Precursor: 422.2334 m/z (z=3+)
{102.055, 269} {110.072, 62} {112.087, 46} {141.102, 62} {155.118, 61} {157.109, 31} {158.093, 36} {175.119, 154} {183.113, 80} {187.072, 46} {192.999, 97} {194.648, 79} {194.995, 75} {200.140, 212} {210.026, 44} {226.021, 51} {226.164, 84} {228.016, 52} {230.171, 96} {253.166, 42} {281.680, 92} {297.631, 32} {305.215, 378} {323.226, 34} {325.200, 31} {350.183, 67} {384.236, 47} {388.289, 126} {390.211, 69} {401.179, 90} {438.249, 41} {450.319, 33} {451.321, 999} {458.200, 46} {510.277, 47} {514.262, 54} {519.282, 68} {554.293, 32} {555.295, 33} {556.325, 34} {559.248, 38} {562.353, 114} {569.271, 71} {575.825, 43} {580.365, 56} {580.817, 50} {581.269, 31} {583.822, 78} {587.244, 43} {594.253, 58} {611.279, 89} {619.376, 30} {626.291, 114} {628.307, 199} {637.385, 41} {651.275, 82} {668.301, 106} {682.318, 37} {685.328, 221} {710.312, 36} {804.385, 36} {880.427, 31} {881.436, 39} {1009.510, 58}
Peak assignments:
y1 +K[TMTpro] 451.321
y1²⁺ 226.164
y2 +E 580.365
y3 +G 637.385
y6²⁺ +RED 519.282
y7²⁺ +L 575.825
b3 +NLR 384.236
b5 +ED 628.307
b6 +G 685.328
y2-H2O 562.353
y2-H2O²⁺ 281.680
y3-H2O 619.376
y6-H2O²⁺ 510.277
b5-NH3 611.279
b6-NH3 668.301
a2 200.140
GE internal 187.072
RED internal 401.179
REDG internal 458.200
LRED internal 514.262
immonium E 102.055
immonium R-NH3 112.087
whole tag 305.215
Peptide call: NLREDGEK[TMTpro] (confident)
Mods: a TMTpro tag on K8
Formula: C46[13C]7H90N14[15N]2O19
Monoisotopic mass: 1263.6744 Da
Precursor error: +3.2 ppm
Bond coverage: 6 of 7
Observed mass: 1263.678 Da

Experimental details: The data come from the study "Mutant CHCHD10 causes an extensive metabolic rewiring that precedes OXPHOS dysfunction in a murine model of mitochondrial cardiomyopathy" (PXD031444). The sample analysed here came from Mus musculus. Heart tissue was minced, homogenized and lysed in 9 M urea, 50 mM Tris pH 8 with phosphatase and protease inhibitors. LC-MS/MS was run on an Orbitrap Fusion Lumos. Sample details: material: heart. The sample was digested using trypsin. Which instrument and fragmentation? Orbitrap Fusion Lumos and HCD.